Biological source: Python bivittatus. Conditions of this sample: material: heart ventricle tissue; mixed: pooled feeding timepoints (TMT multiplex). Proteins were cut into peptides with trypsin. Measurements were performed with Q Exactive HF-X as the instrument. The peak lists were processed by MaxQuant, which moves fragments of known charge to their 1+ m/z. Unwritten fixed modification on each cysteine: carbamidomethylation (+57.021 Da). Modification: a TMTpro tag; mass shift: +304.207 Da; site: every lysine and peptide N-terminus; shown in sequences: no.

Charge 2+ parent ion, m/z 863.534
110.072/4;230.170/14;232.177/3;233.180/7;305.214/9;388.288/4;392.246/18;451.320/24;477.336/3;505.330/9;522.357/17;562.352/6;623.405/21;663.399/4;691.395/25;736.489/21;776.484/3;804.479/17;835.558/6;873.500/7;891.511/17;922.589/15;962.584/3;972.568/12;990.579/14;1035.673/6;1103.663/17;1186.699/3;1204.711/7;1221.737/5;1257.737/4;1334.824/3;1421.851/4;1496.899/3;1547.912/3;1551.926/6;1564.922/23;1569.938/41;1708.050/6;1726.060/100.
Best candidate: SLGEISVLTAK
Est. probability: 0.99
Modified residues: only the fixed ones
Molecular formula: C65[13C]14H138N14[15N]4O23
Calculated mass: 1725.0533 Da
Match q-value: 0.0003
From protein: Vinculin (VCL, A0A9F2N7E9)
Location: 434-444
Organism: Python bivittatus
Order not fixed by the main ion series: none
Peak assignments: 451.32 -> y1, 522.36 -> y2, 623.41 -> y3, 736.49 -> y4, 835.56 -> y5, 922.59 -> y6, 1035.67 -> y7, 1221.74 -> y9, 1334.82 -> y10, 392.25 -> b1, 505.33 -> b2, 562.35 -> b3, 691.40 -> b4, 804.48 -> b5, 891.51 -> b6, 990.58 -> b7, 1103.66 -> b8, 1204.71 -> b9, 873.50 -> b6-H2O, 972.57 -> b7-H2O, 1186.70 -> b9-H2O, 1257.74 -> b10-H2O, 477.34 -> a2, 663.40 -> a4, 776.48 -> a5, 962.58 -> a7, 1726.06 -> prec, 305.21 -> whole tag